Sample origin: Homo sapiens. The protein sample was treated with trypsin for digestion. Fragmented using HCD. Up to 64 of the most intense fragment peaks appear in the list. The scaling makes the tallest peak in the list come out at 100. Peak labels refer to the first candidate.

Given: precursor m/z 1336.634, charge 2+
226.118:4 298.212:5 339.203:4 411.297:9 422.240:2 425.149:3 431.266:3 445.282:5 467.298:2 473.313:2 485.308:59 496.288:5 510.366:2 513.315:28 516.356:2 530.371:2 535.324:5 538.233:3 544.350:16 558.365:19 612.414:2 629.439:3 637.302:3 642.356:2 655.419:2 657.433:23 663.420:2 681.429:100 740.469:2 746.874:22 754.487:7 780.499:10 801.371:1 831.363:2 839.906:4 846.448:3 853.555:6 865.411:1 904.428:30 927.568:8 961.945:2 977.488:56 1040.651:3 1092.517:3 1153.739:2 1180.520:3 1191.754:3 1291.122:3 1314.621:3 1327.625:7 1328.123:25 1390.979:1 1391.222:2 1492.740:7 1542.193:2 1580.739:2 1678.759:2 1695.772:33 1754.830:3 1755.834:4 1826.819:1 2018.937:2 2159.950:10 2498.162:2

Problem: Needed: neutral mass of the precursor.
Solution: 2671.253 Da [(m/z − 1.00728) × 2].

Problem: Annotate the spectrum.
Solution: {"y4": 513.315, "y5": 642.356, "y7": 846.448, "y8": 977.488, "y9": 1092.517, "y12": 1492.740, "y12^2+": 746.874, "y14^2+": 839.906, "y15^2+": 904.428, "y16^2+": 961.945, "b3": 425.149, "b4": 538.233, "b5": 637.302, "b7": 865.411, "b10": 1180.520, "b13": 1580.739, "b14": 1695.772, "b15": 1826.819, "b18": 2159.950, "b21": 2498.162, "y4-NH3": 496.288, "y17-NH3": 2018.937, "b14-NH3": 1678.759, "prec-H2O^2+": 1327.625, "prec-NH3^2+": 1328.123, "int PQ": 226.118, "int PQI": 339.203}

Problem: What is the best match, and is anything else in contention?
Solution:
  C[+57.0215]TYLVLDEADRMLDMGFEPQIR, secure, 99%

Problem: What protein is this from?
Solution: Probable ATP-dependent RNA helicase DDX17 (DDX17, Q92841), residues 319 to 340.

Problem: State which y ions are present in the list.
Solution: y4, y5, y7, y8, y9, y12, y14, y15 and y16.

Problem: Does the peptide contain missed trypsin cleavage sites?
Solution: The number of missed sites is 1: after R11.

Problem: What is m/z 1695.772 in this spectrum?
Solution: m/z: 1695.772 | Ion: b14 | Description: the first 14 residues (CTYLVLDEADRMLD), charge 1+